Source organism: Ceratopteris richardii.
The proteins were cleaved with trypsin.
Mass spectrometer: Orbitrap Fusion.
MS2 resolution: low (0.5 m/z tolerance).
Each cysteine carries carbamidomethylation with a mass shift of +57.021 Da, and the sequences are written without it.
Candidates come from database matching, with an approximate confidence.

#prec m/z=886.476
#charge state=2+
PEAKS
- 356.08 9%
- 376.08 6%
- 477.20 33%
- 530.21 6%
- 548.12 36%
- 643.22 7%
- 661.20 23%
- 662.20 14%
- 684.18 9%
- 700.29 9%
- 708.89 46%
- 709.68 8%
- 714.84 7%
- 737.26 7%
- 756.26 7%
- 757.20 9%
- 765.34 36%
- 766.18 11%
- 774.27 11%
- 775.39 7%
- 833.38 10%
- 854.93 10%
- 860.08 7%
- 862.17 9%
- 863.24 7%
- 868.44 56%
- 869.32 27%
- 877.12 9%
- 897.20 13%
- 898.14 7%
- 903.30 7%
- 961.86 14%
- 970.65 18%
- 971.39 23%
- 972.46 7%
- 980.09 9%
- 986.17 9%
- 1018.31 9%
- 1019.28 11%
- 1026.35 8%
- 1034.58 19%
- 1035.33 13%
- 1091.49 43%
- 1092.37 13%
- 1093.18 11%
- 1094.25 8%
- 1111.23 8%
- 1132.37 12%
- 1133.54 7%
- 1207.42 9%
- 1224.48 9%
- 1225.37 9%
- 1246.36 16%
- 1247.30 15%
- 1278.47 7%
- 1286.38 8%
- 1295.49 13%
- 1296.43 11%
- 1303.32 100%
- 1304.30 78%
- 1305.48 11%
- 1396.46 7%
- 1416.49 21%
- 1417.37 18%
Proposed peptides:
1. ELLIGNNDELLATQTK | 99%
Modifications: none | Molecular formula: C76H130N20O28 | Bonds covered: 12 of 15 | Source protein: NAD(P)-binding domain-containing protein (KP509_09G003700, A0A8T2TXJ9) | Neutral mass: 1770.937 Da | Order taken from the database: E1-L2, Q14-K16
Matched peaks: {"y12": 1303.32, "y12 13C": 1304.30, "y13^2+": 708.89, "y14^2+": 765.34, "y5": 548.12, "y4": 477.20, "y6": 661.20, "y13": 1416.49, "y13 13C": 1417.37, "y11": 1246.36, "y11 13C": 1247.30, "b12": 1295.49, "y10": 1132.37, "y7": 774.27, "b12 13C": 1296.43, "p-H2O^2+": 877.12, "y9": 1018.31, "y7-NH3": 757.20, "b3": 356.08, "b11": 1224.48, "b11-NH3": 1207.42, "b10": 1111.23, "y12-NH3": 1286.38, "y10 13C": 1133.54, "b12-NH3": 1278.47, "b13": 1396.46, "b7-NH3": 737.26, "y8": 903.30, "y3": 376.08, "y5-H2O": 530.21}